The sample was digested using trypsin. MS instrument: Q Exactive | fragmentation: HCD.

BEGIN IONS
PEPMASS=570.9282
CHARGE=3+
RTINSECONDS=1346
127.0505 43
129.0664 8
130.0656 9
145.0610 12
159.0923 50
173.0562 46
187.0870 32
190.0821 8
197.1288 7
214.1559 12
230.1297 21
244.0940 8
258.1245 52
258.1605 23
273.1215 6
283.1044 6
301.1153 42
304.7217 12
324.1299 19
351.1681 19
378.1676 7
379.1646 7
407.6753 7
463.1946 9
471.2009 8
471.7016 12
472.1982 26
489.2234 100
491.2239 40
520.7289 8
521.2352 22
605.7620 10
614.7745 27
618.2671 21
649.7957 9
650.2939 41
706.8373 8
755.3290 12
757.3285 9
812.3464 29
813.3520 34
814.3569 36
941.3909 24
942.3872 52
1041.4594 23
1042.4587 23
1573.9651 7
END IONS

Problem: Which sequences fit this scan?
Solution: GDQIAWVEGHEPGC(+57.02)R
P(correct): 0.99

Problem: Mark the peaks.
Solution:
  489.22 y4
  618.27 y5
  755.33 y6
  378.17 y6++
  812.35 y7
  941.39 y8
  471.20 y8++
  520.73 y9++
  173.06 b2
  301.12 b3
  472.20 y4-NH3
  283.10 b3-H2O
  145.06 a2
  273.12 a3
  324.13 int. EGH
  159.09 immonium W

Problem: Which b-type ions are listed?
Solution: b2 and b3.

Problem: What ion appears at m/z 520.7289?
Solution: The ion y9++ gives the peak at m/z 520.7289; it corresponds to the last 9 residues (VEGHEPGCR), charge 2+.